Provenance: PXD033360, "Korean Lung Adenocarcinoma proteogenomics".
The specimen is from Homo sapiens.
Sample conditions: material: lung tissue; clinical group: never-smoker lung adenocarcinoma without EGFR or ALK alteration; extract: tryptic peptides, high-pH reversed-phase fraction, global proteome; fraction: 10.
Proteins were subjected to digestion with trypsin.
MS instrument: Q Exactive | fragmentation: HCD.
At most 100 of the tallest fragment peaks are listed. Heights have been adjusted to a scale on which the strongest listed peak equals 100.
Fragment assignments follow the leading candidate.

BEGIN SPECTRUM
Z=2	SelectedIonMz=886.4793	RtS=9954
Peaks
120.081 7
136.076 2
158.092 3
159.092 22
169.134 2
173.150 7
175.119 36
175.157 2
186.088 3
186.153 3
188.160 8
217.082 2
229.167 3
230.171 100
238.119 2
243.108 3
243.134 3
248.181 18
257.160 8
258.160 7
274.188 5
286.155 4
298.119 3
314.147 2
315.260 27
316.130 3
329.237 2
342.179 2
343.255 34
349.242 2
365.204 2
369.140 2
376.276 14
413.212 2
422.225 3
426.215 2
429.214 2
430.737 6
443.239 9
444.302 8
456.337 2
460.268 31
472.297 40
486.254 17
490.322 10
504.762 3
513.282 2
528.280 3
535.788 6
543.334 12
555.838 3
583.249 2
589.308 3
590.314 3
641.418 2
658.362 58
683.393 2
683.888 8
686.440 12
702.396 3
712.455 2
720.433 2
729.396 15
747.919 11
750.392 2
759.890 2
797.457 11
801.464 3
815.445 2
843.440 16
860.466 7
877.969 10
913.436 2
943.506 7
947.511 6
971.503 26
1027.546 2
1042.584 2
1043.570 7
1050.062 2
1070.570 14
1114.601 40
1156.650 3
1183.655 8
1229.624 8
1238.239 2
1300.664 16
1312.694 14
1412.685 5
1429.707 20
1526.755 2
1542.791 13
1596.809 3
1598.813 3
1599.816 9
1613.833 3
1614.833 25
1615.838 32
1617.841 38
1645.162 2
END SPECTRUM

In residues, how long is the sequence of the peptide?
Its length is 13 residues.

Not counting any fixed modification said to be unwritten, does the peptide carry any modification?
Yes, specifically a TMT 6/10/11-plex tag on the N-terminus.

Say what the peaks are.
175.119 = y1, 274.188 = y2, 460.268 = y3, 589.308 = y4, 702.396 = y5, 801.464 = y6, 1043.570 = y8, 1114.601 = y9, 1229.624 = y10, 1300.664 = y11, 1429.707 = y12, 343.255 = b1, 472.297 = b2, 543.334 = b3, 658.362 = b4, 729.396 = b5, 843.440 = b6, 971.503 = b7, 1070.570 = b8, 1183.655 = b9, 1312.694 = b10, 158.092 = y1-NH3, 257.160 = y2-NH3, 443.239 = y3-NH3, 513.282 = y8-H2O++, 1412.685 = y12-NH3, 315.260 = a1, 444.302 = a2, 815.445 = a6, 943.506 = a7, 877.969 = precursor-NH3++, 186.088 = int. AN, 243.108 = int. NQ, 243.134 = int. LE, 258.160 = int. WV-CO, 286.155 = int. WV, 298.119 = int. EW-H2O, 314.147 = int. ANQ, 316.130 = int. EW, 342.179 = int. NQV, 413.212 = int. ANQV, 429.214 = int. LEW, 528.280 = int. VLEW, 159.092 = W immonium, 230.171 = intact tag

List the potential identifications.
[TMT6plex]-LEADANQVLEWVR
Est. probability: 0.99

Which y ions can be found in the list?
y1, y2, y3, y4, y5, y6, y8, y9, y10, y11 and y12.

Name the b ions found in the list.
b1, b2, b3, b4, b5, b6, b7, b8, b9 and b10.

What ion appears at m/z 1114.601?
It is y9 at m/z 1114.601: the last 9 residues (ANQVLEWVR), charge 1+.